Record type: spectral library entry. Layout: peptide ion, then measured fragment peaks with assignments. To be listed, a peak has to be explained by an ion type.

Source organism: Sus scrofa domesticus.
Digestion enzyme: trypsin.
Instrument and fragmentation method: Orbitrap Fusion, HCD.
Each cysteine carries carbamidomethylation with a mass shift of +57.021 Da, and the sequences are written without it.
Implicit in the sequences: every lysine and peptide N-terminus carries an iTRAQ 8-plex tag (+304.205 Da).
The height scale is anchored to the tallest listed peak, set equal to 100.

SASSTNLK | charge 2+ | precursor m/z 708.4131
392.240 73 b1
435.282 18 a2
445.268 18 b2-H2O
451.314 100 y1
463.276 49 b2
532.297 19 b3-H2O
550.308 39 b3
564.399 19 y2
619.329 20 b4-H2O
637.339 23 b4
720.380 26 b5-H2O
852.432 73 b6
866.521 18 y5
953.555 24 y6
965.514 47 b7
1024.592 20 y7
Est. probability: 0.99